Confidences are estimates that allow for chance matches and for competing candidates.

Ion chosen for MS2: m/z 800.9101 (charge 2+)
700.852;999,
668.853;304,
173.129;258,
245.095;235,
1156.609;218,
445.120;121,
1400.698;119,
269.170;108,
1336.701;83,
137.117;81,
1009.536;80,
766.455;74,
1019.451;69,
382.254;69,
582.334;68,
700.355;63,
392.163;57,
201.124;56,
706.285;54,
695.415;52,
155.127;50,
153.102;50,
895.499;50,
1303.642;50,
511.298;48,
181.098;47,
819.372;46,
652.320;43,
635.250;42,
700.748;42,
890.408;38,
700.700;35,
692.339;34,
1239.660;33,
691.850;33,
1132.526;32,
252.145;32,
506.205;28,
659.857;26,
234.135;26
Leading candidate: TVPM(+15.99)FNEALAELNK(+8.01) (confidence 0.99)
Modified residues: oxidation on M4 and a heavy SILAC label on K14; Formula: C64[13C]6H113N15[15N]2O23S; Monoisotopic mass: 1599.8058 Da; Mass error: -0.1 ppm; Share of listed intensity explained: 84%; Bonds covered: 12 of 13; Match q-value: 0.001; From protein: Small ribosomal subunit protein uS2 (rpsB, P0A7V2); Position in protein: 46-59; Protein's organism: Escherichia coli
Interpreted peaks: y1+ (155.127); y2+ (269.170); y3+ (382.254); y4+ (511.298); y5+ (582.334); y6+ (695.415); y7+ (766.455); y8+ (895.499); y9+ (1009.536); y10+ (1156.609); y11+ (1303.642); y11++ (652.320); y12+ (1400.698); y12++ (700.852); b2+ (201.124); y1-H2O+ (137.117); y2-NH3+ (252.145); y12-CH4SO+ (1336.701); y12-CH4SO++ (668.853); y12-H2O++ (691.850); y12-NH3++ (692.339); a2+ (173.129); PM(+15.99) internal (245.095); PM(+15.99)F internal (392.163); PM(+15.99)FN internal (506.205); PM(+15.99)FNE internal (635.250); PM(+15.99)FNEA internal (706.285)

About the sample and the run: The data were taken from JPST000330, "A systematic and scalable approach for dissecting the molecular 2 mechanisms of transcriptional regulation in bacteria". Material from Escherichia coli was analysed. Digested with trypsin. Setup: LTQ Orbitrap Elite, HCD.